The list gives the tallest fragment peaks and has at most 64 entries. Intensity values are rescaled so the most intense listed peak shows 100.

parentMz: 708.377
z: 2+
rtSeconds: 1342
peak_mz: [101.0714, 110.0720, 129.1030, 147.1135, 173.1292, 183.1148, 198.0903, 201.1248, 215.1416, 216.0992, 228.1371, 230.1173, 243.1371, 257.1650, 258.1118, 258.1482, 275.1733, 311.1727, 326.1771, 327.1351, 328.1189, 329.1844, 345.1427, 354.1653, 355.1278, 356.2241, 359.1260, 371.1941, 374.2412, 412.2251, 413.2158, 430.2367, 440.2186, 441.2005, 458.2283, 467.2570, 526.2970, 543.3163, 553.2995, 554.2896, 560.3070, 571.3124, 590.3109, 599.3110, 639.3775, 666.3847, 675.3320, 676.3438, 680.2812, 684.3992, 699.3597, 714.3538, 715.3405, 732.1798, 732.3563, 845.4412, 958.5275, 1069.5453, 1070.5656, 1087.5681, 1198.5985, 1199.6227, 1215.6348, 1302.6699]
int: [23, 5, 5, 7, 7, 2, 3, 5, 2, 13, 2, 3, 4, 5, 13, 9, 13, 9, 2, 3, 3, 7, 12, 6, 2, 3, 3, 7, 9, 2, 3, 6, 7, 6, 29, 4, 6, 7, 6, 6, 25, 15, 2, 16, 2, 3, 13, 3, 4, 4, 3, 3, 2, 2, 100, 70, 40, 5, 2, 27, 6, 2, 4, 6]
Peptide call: LSQELLGDGEVQK
Conf.: 99%
Mods: none; Formula: C60H102N16O23; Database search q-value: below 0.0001; Order not shown by the fragments: G9-E10
Peak identities:
101.0714,Q immonium
129.1030,y1-H2O
147.1135,y1
173.1292,a2
183.1148,b2-H2O
198.0903,internal SQ-H2O
201.1248,b2
215.1416,internal EL-CO
216.0992,internal SQ
228.1371,internal VQ
230.1173,internal QE-CO
243.1371,internal EL
257.1650,y2-H2O
258.1118,internal QE
258.1482,y2-NH3
275.1733,y2
311.1727,b3-H2O
327.1351,internal SQE-H2O
329.1844,b3
345.1427,internal SQE
371.1941,internal QEL
374.2412,y3
440.2186,b4-H2O
441.2005,b4-NH3
458.2283,b4
543.3163,a5
553.2995,b5-H2O
554.2896,b5-NH3
560.3070,y5
571.3124,b5
599.3110,y11-H2O++
666.3847,b6-H2O
675.3320,y6
684.3992,b6
714.3538,y7-H2O
732.3563,y7
845.4412,y8
958.5275,y9
1087.5681,y10
1198.5985,y11-NH3
1215.6348,y11
1302.6699,y12

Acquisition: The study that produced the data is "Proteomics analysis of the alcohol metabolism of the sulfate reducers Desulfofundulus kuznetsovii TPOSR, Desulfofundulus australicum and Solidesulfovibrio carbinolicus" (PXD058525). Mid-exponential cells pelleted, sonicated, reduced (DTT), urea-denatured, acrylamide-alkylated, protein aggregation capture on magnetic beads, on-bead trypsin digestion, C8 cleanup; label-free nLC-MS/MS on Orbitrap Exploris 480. The proteins were cleaved with trypsin. Which instrument and fragmentation? Orbitrap Exploris 480 and HCD.